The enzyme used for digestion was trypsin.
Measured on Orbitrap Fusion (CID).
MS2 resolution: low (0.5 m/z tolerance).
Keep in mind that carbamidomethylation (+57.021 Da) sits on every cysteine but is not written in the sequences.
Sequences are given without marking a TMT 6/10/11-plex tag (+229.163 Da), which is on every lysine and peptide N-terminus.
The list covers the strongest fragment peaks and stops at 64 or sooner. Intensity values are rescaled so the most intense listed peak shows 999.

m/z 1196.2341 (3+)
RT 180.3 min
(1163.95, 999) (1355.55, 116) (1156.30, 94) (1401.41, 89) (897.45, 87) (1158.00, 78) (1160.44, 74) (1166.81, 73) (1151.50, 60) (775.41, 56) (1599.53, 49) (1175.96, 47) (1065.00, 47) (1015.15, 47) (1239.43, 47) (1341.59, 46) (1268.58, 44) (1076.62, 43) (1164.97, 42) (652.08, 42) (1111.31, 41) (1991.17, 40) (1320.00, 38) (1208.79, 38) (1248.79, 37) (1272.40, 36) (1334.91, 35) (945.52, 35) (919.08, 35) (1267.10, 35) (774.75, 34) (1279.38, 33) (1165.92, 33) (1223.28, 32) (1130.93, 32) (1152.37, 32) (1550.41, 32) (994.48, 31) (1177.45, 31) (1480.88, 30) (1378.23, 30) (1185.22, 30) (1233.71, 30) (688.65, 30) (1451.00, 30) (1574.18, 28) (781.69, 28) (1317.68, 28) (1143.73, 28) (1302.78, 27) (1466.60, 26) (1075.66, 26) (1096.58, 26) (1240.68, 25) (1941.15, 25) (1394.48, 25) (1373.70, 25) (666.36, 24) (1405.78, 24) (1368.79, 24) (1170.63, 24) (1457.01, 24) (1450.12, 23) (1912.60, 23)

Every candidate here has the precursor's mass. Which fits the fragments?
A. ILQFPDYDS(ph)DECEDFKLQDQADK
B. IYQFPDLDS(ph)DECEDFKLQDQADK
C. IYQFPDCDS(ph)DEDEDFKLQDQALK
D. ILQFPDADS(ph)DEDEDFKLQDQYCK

Answer: C

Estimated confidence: confident
Peak identities: 688.65 -> y4, 897.45 -> y11++, 1355.55 -> y18++, 1268.58 -> b8, 1450.12 -> b19++, 1111.31 -> y15-H3PO4++, 1248.79 -> y17-H3PO4++, 1223.28 -> b16-H3PO4++, 1401.41 -> b19-H3PO4++, 1163.95 -> prec-H3PO4+++